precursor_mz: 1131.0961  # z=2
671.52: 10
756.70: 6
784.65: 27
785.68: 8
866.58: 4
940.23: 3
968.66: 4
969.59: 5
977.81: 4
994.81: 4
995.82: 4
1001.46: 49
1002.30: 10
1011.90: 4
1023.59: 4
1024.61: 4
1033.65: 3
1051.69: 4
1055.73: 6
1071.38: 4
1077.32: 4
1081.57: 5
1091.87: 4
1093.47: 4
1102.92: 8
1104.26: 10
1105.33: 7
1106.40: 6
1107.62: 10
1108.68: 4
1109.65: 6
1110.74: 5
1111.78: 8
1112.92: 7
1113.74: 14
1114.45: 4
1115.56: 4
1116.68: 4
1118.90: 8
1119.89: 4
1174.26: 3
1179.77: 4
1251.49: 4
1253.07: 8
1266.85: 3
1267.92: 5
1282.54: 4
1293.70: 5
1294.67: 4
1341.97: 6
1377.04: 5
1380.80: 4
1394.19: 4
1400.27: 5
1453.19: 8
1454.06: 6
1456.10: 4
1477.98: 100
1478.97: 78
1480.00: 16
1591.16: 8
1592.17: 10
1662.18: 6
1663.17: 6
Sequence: FLPIEALPSWIQNITDFEK, probability 99%
PTMs: none
Monoisotopic mass: 2260.1780 Da
Error: -0.1 ppm
Bonds covered: 9 of 18
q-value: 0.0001
Precursor neutral mass: 2260.178 Da
Order taken from the database: F1-L2, P3-E5, N13-K19
Peak annotations:
866.58  y7
994.81  y8 +Q
1107.62  y9 +I
1293.70  y10 +W
1380.80  y11 +S
1477.98  y12 +P
1591.16  y13 +L
1662.18  y14 +A
1001.46  y17^2 +PIE
671.52  b6
784.65  b7 +L
968.66  b9 +PS
1267.92  b11 +WI
756.70  a7
785.68  b7+i
1108.68  y9+i
1294.67  y10+i
1478.97  y12+i
1663.17  y14+i

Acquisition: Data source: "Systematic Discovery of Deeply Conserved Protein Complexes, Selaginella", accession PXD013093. Origin (species): Selaginella moellendorffii. enzyme=trypsin. What were the spectra measured on? Orbitrap Fusion Lumos. Fragments were measured at unit resolution, so match them within 0.5 m/z.